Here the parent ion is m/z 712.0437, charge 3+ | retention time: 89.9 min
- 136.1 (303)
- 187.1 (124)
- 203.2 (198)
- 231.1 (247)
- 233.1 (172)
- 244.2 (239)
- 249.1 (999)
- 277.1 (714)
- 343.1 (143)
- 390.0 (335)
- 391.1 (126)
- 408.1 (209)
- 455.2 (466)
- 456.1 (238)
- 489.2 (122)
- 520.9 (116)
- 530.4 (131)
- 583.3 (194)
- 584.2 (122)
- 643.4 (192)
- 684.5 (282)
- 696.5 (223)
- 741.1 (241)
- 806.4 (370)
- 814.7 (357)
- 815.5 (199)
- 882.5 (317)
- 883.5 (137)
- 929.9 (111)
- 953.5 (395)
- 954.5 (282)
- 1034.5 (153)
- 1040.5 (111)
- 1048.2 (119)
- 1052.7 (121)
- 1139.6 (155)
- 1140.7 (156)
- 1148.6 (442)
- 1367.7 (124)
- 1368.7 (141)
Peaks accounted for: 244.2 y2 +PK | 455.2 y4 +PN | 583.3 y5 +K | 696.5 y6 +L | 882.5 y7 +W | 953.5 y8 +A | 1052.7 y9 +V | 1139.6 y10 +S | 1367.7 y12 +NN | 684.5 y12(2+) | 741.1 y13(2+) +L | 814.7 y14(2+) +F | 929.9 y16(2+) +MV | 277.1 b2 +EF | 408.1 b3 +M | 390.0 b3-H2O | 489.2 b4-H2O | 249.1 a2 | 391.1 b3-H2O 13C | 883.5 y7 13C | 954.5 y8 13C
Top hit: EFMVFLNNSVAWLKPNPK [near certain, 99%]
Modified residues: none
Formula: C101H152N24O25S
Precursor mass error: +0.5 ppm
Bond coverage: 13 of 17
Protein match: TRPM8 channel-associated factor homolog (LOC108711268, A0A1L8GZZ1)
Protein positions: 71-88
Taxon: Xenopus laevis
Observed mass: 2133.109 Da
Residues the ladder does not order: E1-F2, P15-N16, P17-K18

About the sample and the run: The sample was obtained from Xenopus laevis. Experimental condition: material: egg extract; extract: biotinylated H3.3 N-terminal tail peptide pull-down, streptavidin beads. Proteins were cut into peptides with trypsin. The instrument was Orbitrap Fusion, and the fragmentation method was HCD. Expect fragment mass errors of up to 0.5 m/z.